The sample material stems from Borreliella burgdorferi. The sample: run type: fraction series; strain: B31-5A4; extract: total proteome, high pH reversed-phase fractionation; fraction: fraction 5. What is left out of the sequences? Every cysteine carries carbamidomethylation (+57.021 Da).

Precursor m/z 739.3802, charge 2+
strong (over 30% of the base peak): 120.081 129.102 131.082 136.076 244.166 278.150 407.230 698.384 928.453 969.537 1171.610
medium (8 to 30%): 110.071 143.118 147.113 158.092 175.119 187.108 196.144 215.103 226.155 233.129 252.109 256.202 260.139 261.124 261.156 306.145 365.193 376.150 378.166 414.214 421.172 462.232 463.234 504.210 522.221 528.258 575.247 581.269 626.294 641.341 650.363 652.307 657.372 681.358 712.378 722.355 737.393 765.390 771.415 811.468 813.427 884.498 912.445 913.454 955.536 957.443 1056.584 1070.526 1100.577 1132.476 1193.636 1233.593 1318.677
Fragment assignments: no ion series assigned
Assignment: unidentified